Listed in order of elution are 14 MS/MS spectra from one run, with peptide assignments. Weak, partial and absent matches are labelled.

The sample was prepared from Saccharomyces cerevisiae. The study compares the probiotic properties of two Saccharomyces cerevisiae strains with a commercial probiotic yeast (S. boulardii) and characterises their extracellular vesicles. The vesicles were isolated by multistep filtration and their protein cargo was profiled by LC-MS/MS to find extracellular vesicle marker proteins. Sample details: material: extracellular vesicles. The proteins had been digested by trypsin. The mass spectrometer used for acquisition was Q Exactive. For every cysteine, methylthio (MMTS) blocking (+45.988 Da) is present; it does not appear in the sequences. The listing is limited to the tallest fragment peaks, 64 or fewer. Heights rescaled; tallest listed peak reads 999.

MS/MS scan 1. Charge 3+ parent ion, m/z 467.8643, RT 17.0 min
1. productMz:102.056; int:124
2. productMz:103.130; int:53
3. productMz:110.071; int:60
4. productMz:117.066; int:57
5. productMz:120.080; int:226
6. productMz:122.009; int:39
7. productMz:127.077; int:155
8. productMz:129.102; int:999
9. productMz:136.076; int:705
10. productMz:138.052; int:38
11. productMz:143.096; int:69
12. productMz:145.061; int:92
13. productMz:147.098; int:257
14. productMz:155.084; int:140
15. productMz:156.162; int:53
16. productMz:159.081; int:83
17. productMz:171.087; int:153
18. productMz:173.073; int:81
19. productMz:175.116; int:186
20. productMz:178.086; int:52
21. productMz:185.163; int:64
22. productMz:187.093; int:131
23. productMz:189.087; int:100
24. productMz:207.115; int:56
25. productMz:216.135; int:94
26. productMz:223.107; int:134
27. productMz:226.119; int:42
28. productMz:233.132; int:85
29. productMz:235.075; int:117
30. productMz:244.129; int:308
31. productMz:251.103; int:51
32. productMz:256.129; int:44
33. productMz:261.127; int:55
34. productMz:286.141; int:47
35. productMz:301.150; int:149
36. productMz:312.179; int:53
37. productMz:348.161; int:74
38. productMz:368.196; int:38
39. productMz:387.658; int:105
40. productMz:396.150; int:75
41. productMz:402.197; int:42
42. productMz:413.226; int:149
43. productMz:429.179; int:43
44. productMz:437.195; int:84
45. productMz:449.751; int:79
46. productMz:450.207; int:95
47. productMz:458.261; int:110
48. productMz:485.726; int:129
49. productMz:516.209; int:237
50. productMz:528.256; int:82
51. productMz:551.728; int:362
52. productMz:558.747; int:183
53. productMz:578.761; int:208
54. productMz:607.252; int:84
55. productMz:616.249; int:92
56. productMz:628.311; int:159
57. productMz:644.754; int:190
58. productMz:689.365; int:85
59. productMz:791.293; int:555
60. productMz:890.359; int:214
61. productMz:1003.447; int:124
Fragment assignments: 110.071 H immonium, 136.076 Y immonium, 207.115 y3(2+), 223.107 a2, 251.103 b2, 312.179 y2, 348.161 internal SM[Oxidation]L, 396.150 y7(2+), 413.226 y3, 528.256 y4, 791.293 y7, 890.359 y8, 1003.447 y9
Possible peptides:
1. YSM[Oxidation]LVGGCDTHR isolated at M+1: 99%
Elemental formula: C56H89N17O19S3
Theoretical neutral mass: 1399.5683 Da
Residues the ladder does not order: Y1-S2, G6-C8, H11-R12

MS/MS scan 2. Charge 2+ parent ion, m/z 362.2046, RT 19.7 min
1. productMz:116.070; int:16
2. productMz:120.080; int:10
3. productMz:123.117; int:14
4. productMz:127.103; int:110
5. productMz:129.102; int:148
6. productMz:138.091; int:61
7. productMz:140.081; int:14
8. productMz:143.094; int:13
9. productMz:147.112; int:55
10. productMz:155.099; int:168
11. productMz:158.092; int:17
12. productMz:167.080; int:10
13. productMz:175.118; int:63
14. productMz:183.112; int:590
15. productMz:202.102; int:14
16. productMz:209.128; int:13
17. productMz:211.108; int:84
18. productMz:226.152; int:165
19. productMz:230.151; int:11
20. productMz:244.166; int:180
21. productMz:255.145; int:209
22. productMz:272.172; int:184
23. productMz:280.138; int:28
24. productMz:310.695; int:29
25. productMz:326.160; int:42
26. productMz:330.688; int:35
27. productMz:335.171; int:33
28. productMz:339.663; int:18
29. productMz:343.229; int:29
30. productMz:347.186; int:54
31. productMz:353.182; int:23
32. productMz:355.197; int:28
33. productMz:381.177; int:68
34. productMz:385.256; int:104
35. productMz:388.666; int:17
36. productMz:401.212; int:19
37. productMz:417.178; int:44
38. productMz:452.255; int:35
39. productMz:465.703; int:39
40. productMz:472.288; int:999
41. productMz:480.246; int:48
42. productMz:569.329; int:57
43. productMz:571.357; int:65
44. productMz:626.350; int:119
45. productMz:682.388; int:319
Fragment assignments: 129.102 y1-H2O, 147.112 y1, 244.166 y2, 353.182 a4, 381.177 b4, 480.246 b5, 569.329 y5, 626.350 y6
Possible peptides:
1. PGPEVPK: 85%
Elemental formula: C33H54N8O10
Theoretical neutral mass: 722.3963 Da
Residues the ladder does not order: P3-E4

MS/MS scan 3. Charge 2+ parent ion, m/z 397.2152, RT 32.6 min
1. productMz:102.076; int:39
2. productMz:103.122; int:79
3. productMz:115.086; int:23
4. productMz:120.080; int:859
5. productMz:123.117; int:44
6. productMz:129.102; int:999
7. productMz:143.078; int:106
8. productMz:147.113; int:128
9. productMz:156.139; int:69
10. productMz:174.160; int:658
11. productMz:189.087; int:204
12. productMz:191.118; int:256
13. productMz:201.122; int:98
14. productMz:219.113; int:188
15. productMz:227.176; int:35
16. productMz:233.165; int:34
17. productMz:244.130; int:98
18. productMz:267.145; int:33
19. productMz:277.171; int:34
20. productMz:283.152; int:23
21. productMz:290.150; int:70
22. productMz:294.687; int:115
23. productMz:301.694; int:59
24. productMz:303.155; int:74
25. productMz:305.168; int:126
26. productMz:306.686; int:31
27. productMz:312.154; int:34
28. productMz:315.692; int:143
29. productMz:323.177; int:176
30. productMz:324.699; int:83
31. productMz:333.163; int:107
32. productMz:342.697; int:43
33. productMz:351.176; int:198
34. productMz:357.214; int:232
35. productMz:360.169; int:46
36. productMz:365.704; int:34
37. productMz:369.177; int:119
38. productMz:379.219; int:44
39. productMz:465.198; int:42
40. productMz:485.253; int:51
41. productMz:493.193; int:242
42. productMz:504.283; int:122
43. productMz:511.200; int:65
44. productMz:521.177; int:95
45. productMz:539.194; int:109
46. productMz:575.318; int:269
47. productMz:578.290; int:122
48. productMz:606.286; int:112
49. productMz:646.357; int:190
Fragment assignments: 120.080 F immonium, 129.102 y1-H2O, 147.113 y1, 191.118 a2, 219.113 b2, 244.130 y2, 290.150 b3, 357.214 y3, 504.283 y4, 575.318 y5, 646.357 y6
Possible peptides:
1. FAAFID[Dehydrated]K: 90%
Elemental formula: C40H56N8O9
Theoretical neutral mass: 792.4170 Da
Residues the ladder does not order: none

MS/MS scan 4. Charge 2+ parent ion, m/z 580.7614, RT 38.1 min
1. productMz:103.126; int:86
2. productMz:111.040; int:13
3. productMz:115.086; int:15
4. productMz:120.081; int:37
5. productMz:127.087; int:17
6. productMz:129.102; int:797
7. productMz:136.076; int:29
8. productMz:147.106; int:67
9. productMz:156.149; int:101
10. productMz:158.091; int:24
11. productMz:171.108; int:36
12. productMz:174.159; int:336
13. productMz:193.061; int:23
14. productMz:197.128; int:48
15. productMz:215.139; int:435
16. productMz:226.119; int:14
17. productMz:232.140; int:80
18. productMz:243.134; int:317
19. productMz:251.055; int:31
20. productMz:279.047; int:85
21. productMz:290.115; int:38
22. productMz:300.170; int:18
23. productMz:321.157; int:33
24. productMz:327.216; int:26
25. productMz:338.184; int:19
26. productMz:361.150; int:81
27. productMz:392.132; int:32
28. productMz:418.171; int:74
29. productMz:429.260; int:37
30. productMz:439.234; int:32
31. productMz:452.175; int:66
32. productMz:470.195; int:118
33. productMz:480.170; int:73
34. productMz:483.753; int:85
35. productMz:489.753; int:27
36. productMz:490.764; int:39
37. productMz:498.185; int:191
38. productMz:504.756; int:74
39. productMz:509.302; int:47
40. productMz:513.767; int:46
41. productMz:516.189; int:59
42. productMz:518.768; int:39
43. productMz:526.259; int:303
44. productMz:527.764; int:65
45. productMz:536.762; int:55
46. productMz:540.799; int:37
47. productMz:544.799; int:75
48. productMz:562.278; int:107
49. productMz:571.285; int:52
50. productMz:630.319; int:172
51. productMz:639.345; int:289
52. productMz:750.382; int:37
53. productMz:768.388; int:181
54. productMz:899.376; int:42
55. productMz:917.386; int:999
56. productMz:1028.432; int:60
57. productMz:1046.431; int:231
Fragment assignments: 136.076 Y immonium, 158.091 y1-NH3, 215.139 a2, 243.134 b2, 279.047 internal EC, 321.157 y2-NH3, 338.184 y2, 392.132 b3, 439.234 y3, 526.259 y4, 639.345 y5, 750.382 y6-H2O, 768.388 y6, 899.376 y7-H2O, 917.386 y7, 1028.432 y8-H2O, 1046.431 y8
Possible peptides:
1. LECEISTYR isolated at M+1: 99%
Elemental formula: C48H78N12O17S2
Theoretical neutral mass: 1158.5049 Da
Residues the ladder does not order: Y8-R9

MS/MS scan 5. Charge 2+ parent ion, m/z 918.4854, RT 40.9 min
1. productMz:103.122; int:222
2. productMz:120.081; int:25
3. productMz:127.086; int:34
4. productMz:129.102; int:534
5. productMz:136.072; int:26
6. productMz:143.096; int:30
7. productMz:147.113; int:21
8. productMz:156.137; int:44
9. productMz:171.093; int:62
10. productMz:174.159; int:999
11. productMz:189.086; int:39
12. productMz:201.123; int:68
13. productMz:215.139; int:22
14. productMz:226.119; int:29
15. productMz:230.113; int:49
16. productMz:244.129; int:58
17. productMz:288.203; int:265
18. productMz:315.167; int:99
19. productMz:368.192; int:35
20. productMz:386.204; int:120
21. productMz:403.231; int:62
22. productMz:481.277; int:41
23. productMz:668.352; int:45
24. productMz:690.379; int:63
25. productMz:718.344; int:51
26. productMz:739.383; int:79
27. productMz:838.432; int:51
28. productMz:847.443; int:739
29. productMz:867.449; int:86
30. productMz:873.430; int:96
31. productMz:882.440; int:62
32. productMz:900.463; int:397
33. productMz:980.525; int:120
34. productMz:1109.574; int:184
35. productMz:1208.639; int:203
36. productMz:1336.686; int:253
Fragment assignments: 201.123 b2, 288.203 y2, 315.167 b3, 368.192 b4-H2O, 386.204 b4, 403.231 y3, 481.277 b5-H2O, 668.352 y5, 739.383 y6, 838.432 b8-H2O, 867.449 y7, 980.525 y8, 1109.574 y9, 1208.639 y10
Possible peptides:
1. TVNALEVELQAQHN[Deamidated]LR: 98%
Elemental formula: C78H130N24O27
Theoretical neutral mass: 1834.9537 Da
Residues the ladder does not order: T1-V2, L5-E6, Q12-H13, L15-R16

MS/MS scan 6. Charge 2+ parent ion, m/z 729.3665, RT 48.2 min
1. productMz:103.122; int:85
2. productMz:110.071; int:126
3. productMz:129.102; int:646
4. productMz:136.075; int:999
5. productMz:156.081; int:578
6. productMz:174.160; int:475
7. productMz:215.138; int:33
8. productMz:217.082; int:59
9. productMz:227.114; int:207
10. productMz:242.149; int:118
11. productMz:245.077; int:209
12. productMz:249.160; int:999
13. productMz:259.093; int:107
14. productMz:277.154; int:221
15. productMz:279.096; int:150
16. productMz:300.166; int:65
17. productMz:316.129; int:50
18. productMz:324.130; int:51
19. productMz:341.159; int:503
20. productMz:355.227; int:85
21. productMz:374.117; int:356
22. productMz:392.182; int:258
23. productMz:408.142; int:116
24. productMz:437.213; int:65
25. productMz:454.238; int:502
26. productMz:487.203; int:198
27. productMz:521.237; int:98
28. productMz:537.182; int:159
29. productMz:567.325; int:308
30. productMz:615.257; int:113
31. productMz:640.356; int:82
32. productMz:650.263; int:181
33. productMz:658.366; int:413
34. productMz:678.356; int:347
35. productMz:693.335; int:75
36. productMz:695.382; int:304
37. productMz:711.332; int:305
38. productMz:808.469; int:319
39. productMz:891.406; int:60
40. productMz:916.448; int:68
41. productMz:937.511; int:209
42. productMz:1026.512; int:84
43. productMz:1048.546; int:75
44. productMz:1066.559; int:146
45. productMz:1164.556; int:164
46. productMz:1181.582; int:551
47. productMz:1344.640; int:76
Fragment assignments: 110.071 H immonium, 136.075 Y immonium, 217.082 internal DE-CO, 227.114 y2, 242.149 internal IQ, 245.077 internal DE, 249.160 a2, 259.093 internal EE, 277.154 b2, 279.096 internal YD, 324.130 y3-NH3, 341.159 y3, 374.117 internal DEE, 392.182 b3, 408.142 internal YDE, 437.213 y4-NH3, 454.238 y4, 487.203 internal DEEI, 537.182 internal YDEE, 567.325 y5, 650.263 b5, 678.356 y6-NH3, 695.382 y6, 808.469 y7, 891.406 b7, 937.511 y8, 1048.546 y9-H2O, 1066.559 y9, 1164.556 y10-NH3, 1181.582 y10, 1344.640 y11
Possible peptides:
1. LYDEEIQILNAH: 99%
Elemental formula: C65H100N16O22
Theoretical neutral mass: 1456.7198 Da
Residues the ladder does not order: A11-H12

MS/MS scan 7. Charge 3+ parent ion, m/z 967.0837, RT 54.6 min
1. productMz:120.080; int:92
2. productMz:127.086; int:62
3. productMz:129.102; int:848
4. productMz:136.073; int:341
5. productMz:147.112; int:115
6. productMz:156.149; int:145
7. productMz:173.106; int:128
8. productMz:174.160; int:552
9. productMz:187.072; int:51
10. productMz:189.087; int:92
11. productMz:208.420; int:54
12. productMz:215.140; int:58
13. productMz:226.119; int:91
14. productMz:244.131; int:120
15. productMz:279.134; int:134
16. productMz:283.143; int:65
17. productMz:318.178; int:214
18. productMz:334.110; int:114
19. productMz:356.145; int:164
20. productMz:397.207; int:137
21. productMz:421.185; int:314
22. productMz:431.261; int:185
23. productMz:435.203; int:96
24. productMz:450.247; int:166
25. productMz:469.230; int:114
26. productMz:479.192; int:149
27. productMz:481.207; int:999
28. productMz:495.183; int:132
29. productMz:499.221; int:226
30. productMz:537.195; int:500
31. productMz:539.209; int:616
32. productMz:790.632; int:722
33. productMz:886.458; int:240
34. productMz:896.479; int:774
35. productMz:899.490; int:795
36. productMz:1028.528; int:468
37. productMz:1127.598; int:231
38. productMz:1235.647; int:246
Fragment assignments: 120.080 F immonium, 129.102 y1-H2O, 147.112 y1, 187.072 b2, 244.131 y2-NH3, 318.178 y3, 334.110 b3, 356.145 internal EPE, 431.261 y4, 450.247 y8(2+), 469.230 internal PEEI, 899.490 y8, 1028.528 y9, 1127.598 y10
Possible peptides:
1. DAM[Oxidation]NDYFYYQNDNTVEPEEIIGNK isolated at M+1: 60%
2. DAM[Oxidation]N[Deamidated]DYFYYQNDNTVEPEEIIGNK: 10%
3. DAM[Oxidation]NDYFYYQN[Deamidated]DNTVEPEEIIGNK: 10%
4. DAM[Oxidation]NDYFYYQNDN[Deamidated]TVEPEEIIGNK: 5%

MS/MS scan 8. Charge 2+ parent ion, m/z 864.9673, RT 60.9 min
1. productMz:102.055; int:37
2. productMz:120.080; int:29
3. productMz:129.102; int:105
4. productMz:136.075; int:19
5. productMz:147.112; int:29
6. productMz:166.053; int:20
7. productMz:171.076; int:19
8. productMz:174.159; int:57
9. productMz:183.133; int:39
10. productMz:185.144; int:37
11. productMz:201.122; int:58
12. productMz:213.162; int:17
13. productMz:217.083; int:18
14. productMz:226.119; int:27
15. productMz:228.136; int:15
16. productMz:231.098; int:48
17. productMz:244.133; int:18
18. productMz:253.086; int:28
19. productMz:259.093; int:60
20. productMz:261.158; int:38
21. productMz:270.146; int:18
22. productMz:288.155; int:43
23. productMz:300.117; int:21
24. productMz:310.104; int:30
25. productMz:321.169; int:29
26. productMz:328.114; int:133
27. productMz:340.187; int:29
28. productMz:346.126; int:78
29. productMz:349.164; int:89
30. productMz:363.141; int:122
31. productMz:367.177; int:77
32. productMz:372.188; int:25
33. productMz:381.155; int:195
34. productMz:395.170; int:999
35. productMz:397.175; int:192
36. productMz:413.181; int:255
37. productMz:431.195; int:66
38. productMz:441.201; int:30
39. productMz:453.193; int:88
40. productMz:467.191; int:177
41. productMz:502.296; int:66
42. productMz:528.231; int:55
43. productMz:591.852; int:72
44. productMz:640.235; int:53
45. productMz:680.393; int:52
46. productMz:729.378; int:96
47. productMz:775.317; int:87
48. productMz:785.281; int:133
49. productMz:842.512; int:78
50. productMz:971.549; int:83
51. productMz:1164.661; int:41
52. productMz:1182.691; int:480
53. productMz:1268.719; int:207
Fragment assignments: 102.055 a1, 129.102 y1-H2O, 147.112 y1, 231.098 a2, 244.133 y2-NH3, 259.093 b2, 261.158 y2, 270.146 internal SLS-H2O, 288.155 internal SLS, 328.114 b3-H2O, 340.187 internal PLE, 346.126 b3, 372.188 y3-NH3, 441.201 b4-H2O, 502.296 y4, 528.231 b5-H2O, 680.393 internal PLELNI, 842.512 y7, 971.549 y8, 1164.661 y10-NH3, 1268.719 y11
Possible peptides:
1. EESLSPLELNILQNK isolated at M+2: 99%
Elemental formula: C75H127N19O27
Theoretical neutral mass: 1725.9149 Da
Residues the ladder does not order: S5-L7, L9-I11, L12-Q13

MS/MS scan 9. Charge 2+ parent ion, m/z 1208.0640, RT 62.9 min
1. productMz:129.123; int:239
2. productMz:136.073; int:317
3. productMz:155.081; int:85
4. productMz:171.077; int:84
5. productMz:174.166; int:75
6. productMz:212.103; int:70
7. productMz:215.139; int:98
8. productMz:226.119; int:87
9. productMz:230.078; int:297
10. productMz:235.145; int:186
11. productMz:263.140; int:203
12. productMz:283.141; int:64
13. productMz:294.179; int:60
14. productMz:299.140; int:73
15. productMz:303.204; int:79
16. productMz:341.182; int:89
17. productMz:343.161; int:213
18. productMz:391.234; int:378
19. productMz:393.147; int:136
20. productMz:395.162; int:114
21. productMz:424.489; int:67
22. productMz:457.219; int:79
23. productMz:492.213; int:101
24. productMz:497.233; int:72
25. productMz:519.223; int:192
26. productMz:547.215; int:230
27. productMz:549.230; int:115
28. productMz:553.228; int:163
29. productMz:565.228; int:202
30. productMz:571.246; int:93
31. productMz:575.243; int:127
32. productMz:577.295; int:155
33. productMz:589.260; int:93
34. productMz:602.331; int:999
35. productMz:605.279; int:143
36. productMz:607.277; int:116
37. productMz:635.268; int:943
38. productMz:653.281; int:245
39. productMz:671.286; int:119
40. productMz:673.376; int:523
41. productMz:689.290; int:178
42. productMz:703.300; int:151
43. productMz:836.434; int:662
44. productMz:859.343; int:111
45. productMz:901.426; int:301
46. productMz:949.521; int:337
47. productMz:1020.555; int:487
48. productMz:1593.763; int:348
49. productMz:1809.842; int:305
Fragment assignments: 136.073 Y immonium, 212.103 internal PN, 230.078 internal NN[Deamidated], 235.145 a2, 263.140 b2, 283.141 internal APN, 294.179 y2, 343.161 internal NN[Deamidated]L, 391.234 y3, 492.213 b4, 602.331 y5, 673.376 y6, 836.434 y7, 949.521 y8, 1020.555 y9, 1593.763 y14
Possible peptides:
1. YVNN[Deamidated]LSQDDDDIAIYAPNPFK isolated at M+2: 55%
2. YVN[Deamidated]NLSQDDDDIAIYAPNPFK isolated at M+2: 30%

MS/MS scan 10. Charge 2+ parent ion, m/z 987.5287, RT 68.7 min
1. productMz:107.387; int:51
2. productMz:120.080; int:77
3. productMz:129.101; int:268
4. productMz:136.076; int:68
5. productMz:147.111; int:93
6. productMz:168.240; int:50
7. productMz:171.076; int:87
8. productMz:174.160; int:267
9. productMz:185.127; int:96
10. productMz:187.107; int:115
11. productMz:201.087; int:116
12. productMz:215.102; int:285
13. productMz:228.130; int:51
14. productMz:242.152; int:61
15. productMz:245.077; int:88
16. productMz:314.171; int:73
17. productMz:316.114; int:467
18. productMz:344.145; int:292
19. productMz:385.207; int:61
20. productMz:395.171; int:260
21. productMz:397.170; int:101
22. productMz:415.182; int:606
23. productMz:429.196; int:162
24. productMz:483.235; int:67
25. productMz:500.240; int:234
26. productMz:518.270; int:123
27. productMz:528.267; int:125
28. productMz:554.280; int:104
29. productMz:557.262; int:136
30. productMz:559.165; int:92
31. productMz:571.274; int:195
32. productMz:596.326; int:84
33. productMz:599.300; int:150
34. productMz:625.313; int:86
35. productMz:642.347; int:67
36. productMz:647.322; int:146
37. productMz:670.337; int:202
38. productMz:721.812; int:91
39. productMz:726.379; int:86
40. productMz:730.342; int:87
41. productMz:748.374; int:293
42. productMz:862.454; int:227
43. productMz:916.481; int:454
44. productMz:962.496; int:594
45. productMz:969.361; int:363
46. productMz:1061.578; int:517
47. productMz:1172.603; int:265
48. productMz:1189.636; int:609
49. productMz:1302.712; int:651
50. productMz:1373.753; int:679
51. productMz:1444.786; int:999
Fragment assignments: 129.101 y1-H2O, 147.111 y1, 185.127 internal AI, 187.107 a2, 201.087 internal EA, 215.102 b2, 242.152 internal LQ, 245.077 internal DE, 314.171 internal EAI, 316.114 internal DEA, 344.145 b3, 385.207 internal EAIA, 397.170 b4-H2O, 415.182 b4, 429.196 internal DEAI, 528.267 b5, 599.300 b6, 642.347 a7, 647.322 y5, 670.337 b7, 748.374 y6, 962.496 y8, 1061.578 y9, 1172.603 y10-NH3, 1189.636 y10, 1302.712 y11, 1373.753 y12, 1444.786 y13
Possible peptides:
1. VDEAIAALQVTLTEEEIK isolated at M+2: 99%
Elemental formula: C86H146N20O32
Theoretical neutral mass: 1971.0412 Da
Residues the ladder does not order: V1-D2, T11-L12, E14-I17

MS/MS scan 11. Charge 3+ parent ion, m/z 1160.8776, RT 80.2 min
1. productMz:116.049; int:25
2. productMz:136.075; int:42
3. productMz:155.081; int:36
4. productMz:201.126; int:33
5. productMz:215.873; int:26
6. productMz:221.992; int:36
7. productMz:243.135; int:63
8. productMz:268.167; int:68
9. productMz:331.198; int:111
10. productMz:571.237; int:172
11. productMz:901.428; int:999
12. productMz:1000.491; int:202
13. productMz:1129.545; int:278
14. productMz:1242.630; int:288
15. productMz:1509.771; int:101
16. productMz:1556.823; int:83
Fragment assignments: 136.075 Y immonium, 155.081 internal PG, 243.135 b2, 268.167 internal PGL, 331.198 y3, 571.237 internal PTEQD, 901.428 y8, 1000.491 y9, 1129.545 y10, 1242.630 y11, 1509.771 y14
Possible peptides:
1. LESAFANEGFLGYQYECPGLIEVPTEQDPSK isolated at M+3: 55%

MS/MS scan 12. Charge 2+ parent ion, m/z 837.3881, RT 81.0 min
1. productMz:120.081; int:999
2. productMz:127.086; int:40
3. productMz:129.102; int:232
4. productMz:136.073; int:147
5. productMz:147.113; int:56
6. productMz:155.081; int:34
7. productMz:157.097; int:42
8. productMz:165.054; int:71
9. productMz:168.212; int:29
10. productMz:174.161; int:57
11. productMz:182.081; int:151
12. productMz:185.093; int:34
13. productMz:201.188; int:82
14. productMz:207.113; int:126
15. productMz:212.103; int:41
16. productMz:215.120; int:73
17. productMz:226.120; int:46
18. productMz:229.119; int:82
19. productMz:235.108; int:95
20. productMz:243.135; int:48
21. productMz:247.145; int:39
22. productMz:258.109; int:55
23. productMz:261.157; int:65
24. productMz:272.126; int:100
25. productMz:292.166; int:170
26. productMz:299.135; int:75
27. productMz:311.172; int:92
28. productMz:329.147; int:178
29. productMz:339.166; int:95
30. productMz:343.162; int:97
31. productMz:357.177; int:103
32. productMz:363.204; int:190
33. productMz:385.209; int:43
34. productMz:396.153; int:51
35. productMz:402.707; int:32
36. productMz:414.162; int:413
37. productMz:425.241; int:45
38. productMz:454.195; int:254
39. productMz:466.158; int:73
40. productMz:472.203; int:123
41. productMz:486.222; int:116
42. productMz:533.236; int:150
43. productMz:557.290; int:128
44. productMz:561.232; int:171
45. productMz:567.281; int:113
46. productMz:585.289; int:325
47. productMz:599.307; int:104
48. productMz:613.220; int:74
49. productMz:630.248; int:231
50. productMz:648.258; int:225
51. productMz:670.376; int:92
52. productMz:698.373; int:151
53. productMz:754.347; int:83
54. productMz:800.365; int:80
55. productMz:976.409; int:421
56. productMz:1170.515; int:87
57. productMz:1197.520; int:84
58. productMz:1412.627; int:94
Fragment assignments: 120.081 F immonium, 129.102 internal GV-CO, 136.073 Y immonium, 157.097 internal GV, 182.081 y1, 185.093 internal PS, 207.113 internal FS-CO, 229.119 internal DI, 235.108 internal FS, 258.109 b3, 272.126 internal GVD, 299.135 internal PSN, 329.147 y2, 339.166 b4-H2O, 343.162 internal AGVD, 357.177 b4, 385.209 internal GVDI, 414.162 internal PSND, 454.195 b5-H2O, 472.203 b5, 557.290 a6, 561.232 internal PSNDF, 567.281 b6-H2O, 585.289 b6, 670.376 a7, 698.373 b7, 976.409 y8
Possible peptides:
1. EAGVDIIPSNDFSFY: 99%
Elemental formula: C77H108N16O26
Theoretical neutral mass: 1672.7621 Da
Residues the ladder does not order: E1-G3, P8-S13

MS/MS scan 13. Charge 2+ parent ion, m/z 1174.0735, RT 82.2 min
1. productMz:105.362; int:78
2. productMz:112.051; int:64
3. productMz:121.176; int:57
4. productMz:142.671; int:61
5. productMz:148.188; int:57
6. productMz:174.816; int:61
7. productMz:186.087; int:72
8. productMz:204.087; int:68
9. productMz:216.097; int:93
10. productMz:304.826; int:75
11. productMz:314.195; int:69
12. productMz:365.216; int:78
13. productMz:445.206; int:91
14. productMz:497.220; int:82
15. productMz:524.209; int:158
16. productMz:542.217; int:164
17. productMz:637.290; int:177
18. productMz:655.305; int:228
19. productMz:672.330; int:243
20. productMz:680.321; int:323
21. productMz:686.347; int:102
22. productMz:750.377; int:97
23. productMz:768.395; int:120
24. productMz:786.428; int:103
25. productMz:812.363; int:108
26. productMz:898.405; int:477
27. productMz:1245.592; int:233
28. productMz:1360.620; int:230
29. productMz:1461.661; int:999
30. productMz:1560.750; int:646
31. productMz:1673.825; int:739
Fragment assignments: 186.087 internal NA, 216.097 internal TN, 365.216 y3, 445.206 b5, 542.217 b6-NH3, 655.305 b7-NH3, 672.330 b7, 680.321 y6, 768.395 b8-NH3, 898.405 y8, 1245.592 y11, 1360.620 y12, 1461.661 y13, 1560.750 y14, 1673.825 y15
Possible peptides:
1. ASTNANILVTDTFVSMGEEFAK isolated at M+2: 90%
Elemental formula: C102H161N25O36S
Theoretical neutral mass: 2344.1257 Da
Residues the ladder does not order: A1-A5, N6-I7, T12-V14, S15-M16, G17-E19, F20-K22

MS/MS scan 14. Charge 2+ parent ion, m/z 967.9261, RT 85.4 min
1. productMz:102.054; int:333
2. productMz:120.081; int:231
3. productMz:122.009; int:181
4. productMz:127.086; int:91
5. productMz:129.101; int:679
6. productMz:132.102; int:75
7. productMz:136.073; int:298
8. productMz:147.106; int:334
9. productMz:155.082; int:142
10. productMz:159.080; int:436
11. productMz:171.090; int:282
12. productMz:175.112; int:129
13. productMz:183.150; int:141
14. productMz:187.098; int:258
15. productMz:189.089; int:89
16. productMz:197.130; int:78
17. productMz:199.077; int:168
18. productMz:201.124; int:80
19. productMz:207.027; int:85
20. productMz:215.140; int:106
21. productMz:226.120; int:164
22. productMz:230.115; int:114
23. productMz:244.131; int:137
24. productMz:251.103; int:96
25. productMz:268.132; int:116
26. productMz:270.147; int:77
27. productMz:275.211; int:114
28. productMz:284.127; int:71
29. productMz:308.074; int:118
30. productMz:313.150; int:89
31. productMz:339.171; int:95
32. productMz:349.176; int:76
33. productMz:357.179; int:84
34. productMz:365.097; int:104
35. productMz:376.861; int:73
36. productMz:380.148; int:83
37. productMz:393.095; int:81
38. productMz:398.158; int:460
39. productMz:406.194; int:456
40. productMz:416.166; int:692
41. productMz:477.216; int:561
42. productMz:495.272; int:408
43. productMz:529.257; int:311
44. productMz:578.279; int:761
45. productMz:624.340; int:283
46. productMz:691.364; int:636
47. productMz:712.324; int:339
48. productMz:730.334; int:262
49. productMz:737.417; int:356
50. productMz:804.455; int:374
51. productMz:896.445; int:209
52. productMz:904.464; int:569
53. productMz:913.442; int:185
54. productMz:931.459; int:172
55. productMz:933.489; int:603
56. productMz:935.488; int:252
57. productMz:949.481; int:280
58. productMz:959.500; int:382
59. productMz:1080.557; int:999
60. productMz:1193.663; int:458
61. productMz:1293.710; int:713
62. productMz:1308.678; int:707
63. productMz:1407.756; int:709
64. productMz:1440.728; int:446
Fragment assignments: 102.054 E immonium, 120.081 F immonium, 129.101 y1-H2O, 230.115 internal TAG, 244.131 y2-H2O, 308.074 b3, 349.176 y3, 365.097 b4, 406.194 y4, 578.279 y6, 691.364 y7, 804.455 y8, 933.489 y9, 1080.557 y10, 1193.663 y11, 1308.678 y12
Possible peptides:
1. TGCGEMDLFEILTAGSDK isolated at M+2: 99%
Elemental formula: C80H129N19O30S3
Theoretical neutral mass: 1931.8315 Da
Residues the ladder does not order: T1-C3, E5-M6, T13-A14, S16-K18